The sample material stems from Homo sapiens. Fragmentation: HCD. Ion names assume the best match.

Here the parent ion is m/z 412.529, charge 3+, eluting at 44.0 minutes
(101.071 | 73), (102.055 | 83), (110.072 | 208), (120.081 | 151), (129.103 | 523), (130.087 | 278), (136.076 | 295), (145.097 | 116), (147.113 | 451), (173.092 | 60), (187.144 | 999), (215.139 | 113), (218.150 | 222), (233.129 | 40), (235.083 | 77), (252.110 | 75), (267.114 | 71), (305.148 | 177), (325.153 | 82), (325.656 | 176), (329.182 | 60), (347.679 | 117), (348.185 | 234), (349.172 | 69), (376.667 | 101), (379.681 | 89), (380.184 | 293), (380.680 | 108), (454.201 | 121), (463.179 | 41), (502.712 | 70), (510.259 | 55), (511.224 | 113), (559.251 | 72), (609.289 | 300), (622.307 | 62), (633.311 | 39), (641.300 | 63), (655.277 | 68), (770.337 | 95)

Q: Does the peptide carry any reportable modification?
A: No modifications to list.

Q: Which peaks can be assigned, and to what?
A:
mz,ion
147.113,y1
218.150,y2
510.259,y4
641.300,y5
770.337,y6
454.201,y7^2+
511.224,y8^2+
215.139,b2
329.182,b3
129.103,y1-H2O
130.087,y1-NH3
376.667,y6-H2O^2+
502.712,y8-NH3^2+
559.251,y9-NH3^2+
187.144,a2
252.110,int. NH
102.055,Imm-E
110.072,Imm-H
136.076,Imm-Y

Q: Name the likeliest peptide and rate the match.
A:
  TLNHEMYEAK, almost certain, 99%